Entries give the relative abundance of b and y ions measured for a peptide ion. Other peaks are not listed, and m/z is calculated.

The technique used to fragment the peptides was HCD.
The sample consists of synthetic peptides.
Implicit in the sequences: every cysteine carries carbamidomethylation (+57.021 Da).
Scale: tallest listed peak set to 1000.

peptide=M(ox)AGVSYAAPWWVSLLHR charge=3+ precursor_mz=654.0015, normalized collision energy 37
175.119 ... 390 y1
219.080 ... 770 b2
276.101 ... 270 b3
312.178 ... 170 y2
375.170 ... 120 b4
425.262 ... 210 y3
538.346 ... 150 y4
597.333 ... 100 y9^2
625.265 ... 60 b6
625.378 ... 970 y5
696.302 ... 90 b7
724.446 ... 1000 y6
767.339 ... 110 b8
910.526 ... 900 y7
1096.605 ... 300 y8
1193.658 ... 720 y9
1264.695 ... 130 y10
1335.732 ... 50 y11

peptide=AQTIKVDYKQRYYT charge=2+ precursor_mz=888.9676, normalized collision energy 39
200.103 ... 1000 b2
301.151 ... 660 b3
414.235 ... 20 b4
602.293 ... 90 y4
641.398 ... 40 b6
682.354 ... 40 y10^2
730.352 ... 110 y5
738.896 ... 20 y11^2
756.425 ... 20 b7
858.447 ... 120 y6
919.488 ... 10 b8
1021.510 ... 590 y7
1136.537 ... 370 y8
1235.605 ... 320 y9
1363.700 ... 270 y10
1476.785 ... 90 y11
1577.832 ... 80 y12

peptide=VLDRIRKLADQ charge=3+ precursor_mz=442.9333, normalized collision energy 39
147.076 ... 569 y1
213.160 ... 154 b2
262.103 ... 138 y2
328.187 ... 31 b3
377.240 ... 215 b6^2
441.288 ... 554 b7^2
497.830 ... 292 b8^2
500.307 ... 31 y8^2
533.348 ... 369 b9^2
557.820 ... 46 y9^2
590.862 ... 1000 b10^2
614.362 ... 108 y10^2
753.473 ... 138 b6

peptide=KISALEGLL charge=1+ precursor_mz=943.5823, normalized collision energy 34
132.102 ... 50 y1
242.186 ... 200 b2
245.186 ... 70 y2
302.207 ... 30 y3
329.218 ... 200 b3
400.255 ... 490 b4
431.250 ... 70 y4
513.340 ... 860 b5
544.334 ... 60 y5
642.382 ... 770 b6
699.404 ... 540 b7
702.403 ... 50 y7
812.488 ... 1000 b8

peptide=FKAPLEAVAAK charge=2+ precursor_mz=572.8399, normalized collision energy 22
147.113 ... 30 y1
218.150 ... 20 y2
276.171 ... 1000 b2
289.187 ... 30 y3
347.208 ... 470 b3
399.740 ... 30 y8^2
435.258 ... 60 y9^2
459.293 ... 30 y5
464.269 ... 10 b9^2
499.306 ... 160 y10^2
588.335 ... 20 y6
686.387 ... 10 b6
701.419 ... 10 y7
798.472 ... 590 y8
856.493 ... 10 b8
869.509 ... 720 y9
998.567 ... 20 b10

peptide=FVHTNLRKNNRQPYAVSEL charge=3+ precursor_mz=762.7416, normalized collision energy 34
132.102 ... 370 y1
243.129 ... 670 b4^2
247.144 ... 70 b2
261.145 ... 110 y2
348.177 ... 170 y3
384.203 ... 310 b3
690.884 ... 130 b11^2
754.913 ... 70 b12^2
884.971 ... 150 b14^2
901.487 ... 210 y15^2
920.490 ... 580 b15^2
952.011 ... 960 y16^2
970.024 ... 320 b16^2
1013.540 ... 260 b17^2
1020.540 ... 1000 y17^2
1078.061 ... 330 b18^2

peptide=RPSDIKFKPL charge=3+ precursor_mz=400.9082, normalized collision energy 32
132.102 ... 10 y1
229.155 ... 490 y2
254.161 ... 30 b2
316.710 ... 60 y5^2
341.193 ... 30 b3
357.250 ... 50 y3
373.252 ... 40 y6^2
422.737 ... 20 b7^2
456.220 ... 1000 b4
486.785 ... 40 b8^2
504.318 ... 70 y4
569.304 ... 70 b5
632.413 ... 100 y5
697.399 ... 60 b6
844.468 ... 30 b7

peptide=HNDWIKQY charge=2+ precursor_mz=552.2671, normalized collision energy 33
182.081 ... 330 y1
252.109 ... 1000 b2
310.140 ... 230 y2
367.136 ... 690 b3
397.701 ... 50 b6^2
438.235 ... 350 y3
461.730 ... 210 b7^2
551.319 ... 50 y4
553.215 ... 800 b4
666.299 ... 670 b5
737.398 ... 70 y5
794.394 ... 160 b6
852.425 ... 90 y6
922.453 ... 30 b7

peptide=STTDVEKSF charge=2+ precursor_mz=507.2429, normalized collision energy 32
166.086 ... 450 y1
189.087 ... 1000 b2
253.118 ... 340 y2
290.135 ... 20 b3
305.166 ... 30 y5^2
362.679 ... 20 y6^2
381.213 ... 650 y3
405.162 ... 180 b4
413.203 ... 110 y7^2
424.703 ... 20 b8^2
463.727 ... 20 y8^2
504.230 ... 40 b5
510.256 ... 580 y4
609.324 ... 600 y5
633.273 ... 20 b6
724.351 ... 590 y6
761.368 ... 30 b7
825.399 ... 690 y7
848.400 ... 80 b8
926.447 ... 20 y8